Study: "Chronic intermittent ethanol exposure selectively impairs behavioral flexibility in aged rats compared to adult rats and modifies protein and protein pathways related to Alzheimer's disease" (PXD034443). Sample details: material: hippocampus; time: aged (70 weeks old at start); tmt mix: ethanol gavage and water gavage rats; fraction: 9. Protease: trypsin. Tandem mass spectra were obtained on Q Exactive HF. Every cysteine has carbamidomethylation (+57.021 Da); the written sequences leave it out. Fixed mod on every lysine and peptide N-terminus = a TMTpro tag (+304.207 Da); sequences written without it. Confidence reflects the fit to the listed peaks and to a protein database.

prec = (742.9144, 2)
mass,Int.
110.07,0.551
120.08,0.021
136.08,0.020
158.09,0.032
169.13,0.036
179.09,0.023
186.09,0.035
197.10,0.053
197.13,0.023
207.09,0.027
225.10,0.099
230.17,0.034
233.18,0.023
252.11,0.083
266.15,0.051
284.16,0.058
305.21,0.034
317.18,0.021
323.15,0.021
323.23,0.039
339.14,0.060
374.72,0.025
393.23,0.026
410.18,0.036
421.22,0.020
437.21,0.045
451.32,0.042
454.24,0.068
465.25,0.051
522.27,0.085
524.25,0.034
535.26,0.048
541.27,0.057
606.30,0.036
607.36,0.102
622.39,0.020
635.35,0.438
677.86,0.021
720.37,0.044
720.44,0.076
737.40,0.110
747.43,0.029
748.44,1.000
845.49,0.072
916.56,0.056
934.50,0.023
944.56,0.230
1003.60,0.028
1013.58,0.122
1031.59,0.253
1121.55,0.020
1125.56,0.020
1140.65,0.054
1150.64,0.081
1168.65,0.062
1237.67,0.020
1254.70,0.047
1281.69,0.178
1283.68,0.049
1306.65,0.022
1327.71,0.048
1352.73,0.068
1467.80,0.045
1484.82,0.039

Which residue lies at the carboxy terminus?
Leucine or isoleucine, i.e. L/I.

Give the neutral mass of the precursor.
1483.814 Da [(m/z − 1.00728) × 2].

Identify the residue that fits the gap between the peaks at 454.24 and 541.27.
A difference of 87.03 is observed; it matches serine (S), residue mass 87.03.

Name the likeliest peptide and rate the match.
CGLLPVSHNAL
Confidence: confident

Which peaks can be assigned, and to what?
110.07,immonium H
158.09,NA-CO internal
169.13,PV-CO internal
186.09,NA internal
197.10,SH-CO internal
197.13,PV internal
207.09,SH-H2O internal
225.10,SH internal
252.11,HN internal
266.15,PVS-H2O internal
284.16,PVS internal
305.21,tag ion
317.18,y3
323.15,HNA internal
339.14,SHN internal
410.18,SHNA internal
421.22,PVSH internal
437.21,y4-NH3
454.24,y4
465.25,b1
522.27,b2
524.25,y5-NH3
535.26,PVSHN internal
541.27,y5
606.30,PVSHNA internal
607.36,a3
635.35,b3
720.37,y7-NH3
720.44,a4
737.40,y7
748.44,b4
845.49,b5
916.56,a6
944.56,b6
1003.60,a7
1013.58,b7-H2O
1031.59,b7
1140.65,a8
1150.64,b8-H2O
1168.65,b8
1484.82,precursor

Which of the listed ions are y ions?
y3, y4, y5 and y7.

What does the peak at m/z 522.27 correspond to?
The signal at m/z 522.27 is annotated b2: the first 2 residues (CG), charge 1+.